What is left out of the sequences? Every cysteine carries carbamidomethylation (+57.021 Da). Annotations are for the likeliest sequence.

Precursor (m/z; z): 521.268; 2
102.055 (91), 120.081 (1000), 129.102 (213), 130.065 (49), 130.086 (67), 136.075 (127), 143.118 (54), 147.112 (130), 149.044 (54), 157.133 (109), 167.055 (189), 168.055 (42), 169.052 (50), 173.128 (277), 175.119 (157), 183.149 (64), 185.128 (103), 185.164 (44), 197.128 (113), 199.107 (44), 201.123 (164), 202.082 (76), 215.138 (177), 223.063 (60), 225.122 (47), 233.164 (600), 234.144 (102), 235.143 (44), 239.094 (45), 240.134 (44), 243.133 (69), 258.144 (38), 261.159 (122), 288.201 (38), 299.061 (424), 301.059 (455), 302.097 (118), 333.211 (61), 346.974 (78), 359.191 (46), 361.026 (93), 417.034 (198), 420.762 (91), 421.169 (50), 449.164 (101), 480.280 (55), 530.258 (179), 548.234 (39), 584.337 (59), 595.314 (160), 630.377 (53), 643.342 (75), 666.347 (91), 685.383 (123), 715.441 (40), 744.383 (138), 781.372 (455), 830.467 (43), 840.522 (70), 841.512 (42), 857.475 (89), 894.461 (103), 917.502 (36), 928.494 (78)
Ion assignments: 147.11 -> y1, 234.14 -> y2, 333.21 -> y3, 480.28 -> y4, 595.31 -> y5, 666.35 -> y6, 781.37 -> y7, 894.46 -> y8, 261.16 -> b2, 129.10 -> y1-18, 130.09 -> y1-17, 233.16 -> a2, 302.10 -> DAD internal, 449.16 -> DADF internal, 120.08 -> imm F
Sequence: FLDADFVSK
Match confidence: 99%
Alternatives: n/a
Chemical formula: C49H72N10O15 | Matched intensity: 41% | Bond coverage: 8 of 8 | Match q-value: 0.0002
Looks chimeric with: LALTLPEER (2+, m/z 521.30): 175.12 -> y1, 185.13 -> b2, 530.26 -> y4, 643.34 -> y5, 744.38 -> y6, 857.48 -> y7

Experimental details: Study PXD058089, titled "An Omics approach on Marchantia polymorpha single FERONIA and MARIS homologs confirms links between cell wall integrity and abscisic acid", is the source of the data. Species of origin: Marchantia polymorpha. Sample conditions: run type: fraction series; material: thallus with rhizoids; pooled conditions: Tak-1, Tak-2, Mpfer-1, Mpmri-1; extract: strong cation exchange fractionation; fraction: SCX fraction 7. The digestion used trypsin. Setup: Q Exactive Plus, HCD.